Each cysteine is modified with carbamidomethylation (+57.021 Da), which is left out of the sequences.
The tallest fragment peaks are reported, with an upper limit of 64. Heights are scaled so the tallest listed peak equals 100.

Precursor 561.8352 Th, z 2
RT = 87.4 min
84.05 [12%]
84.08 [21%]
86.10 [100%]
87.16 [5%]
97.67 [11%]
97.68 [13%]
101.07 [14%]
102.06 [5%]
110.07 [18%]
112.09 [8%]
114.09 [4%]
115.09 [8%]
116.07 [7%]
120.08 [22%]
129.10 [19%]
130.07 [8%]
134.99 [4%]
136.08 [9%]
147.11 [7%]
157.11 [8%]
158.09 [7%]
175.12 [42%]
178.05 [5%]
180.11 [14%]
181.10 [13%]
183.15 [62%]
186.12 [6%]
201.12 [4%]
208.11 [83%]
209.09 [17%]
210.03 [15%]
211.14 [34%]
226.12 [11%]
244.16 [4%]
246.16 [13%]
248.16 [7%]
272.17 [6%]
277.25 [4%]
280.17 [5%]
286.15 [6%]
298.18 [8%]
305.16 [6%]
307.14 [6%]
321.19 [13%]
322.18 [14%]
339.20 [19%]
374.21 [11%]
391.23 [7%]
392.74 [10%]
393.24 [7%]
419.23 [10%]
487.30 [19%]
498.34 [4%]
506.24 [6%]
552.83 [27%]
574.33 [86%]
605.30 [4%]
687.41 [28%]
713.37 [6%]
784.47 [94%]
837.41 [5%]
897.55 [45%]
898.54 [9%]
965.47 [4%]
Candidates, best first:
1. QPLPLSLQAR | 0.99
Elemental formula: C50H87N15O14
Monoisotopic mass: 1121.6557 Da
Error: +0.1 ppm
Cleavages seen: 8 of 9
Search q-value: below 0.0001
Source protein: Pseudouridylate synthase RPUSD4, mitochondrial (LtaPh_0102800, A0A640K7I0)
Neutral mass: 1121.656 Da
Residues the ladder does not order: Q1-P2
Assigned peaks: immonium Q-17 at 84.05; immonium L/I at 86.10; a1 at 101.07; immonium R-17 at 112.09; y1-18 at 157.11; y1-17 at 158.09; y1 at 175.12; internal-PL-28 at 183.15; internal-LS at 201.12; b2-18 at 208.11; b2-17 at 209.09; internal-PL at 211.14; b2 at 226.12; y2 at 246.16; internal-PLS-18 at 280.17; internal-PLS at 298.18; b3-18 at 321.19; b3-17 at 322.18; b3 at 339.20; y3 at 374.21; y7^2 at 392.74; b4-17 at 419.23; y4 at 487.30; p-18^2 at 552.83; y5 at 574.33; y6 at 687.41; y7 at 784.47; y8 at 897.55

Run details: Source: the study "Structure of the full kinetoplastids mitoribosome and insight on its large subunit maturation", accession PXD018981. Species listed for the study: Leishmania tarentolae and Trypanosoma cruzi cruzi. Proteolysis was carried out with trypsin. For these measurements the instrument was Q Exactive and fragmentation was done by HCD.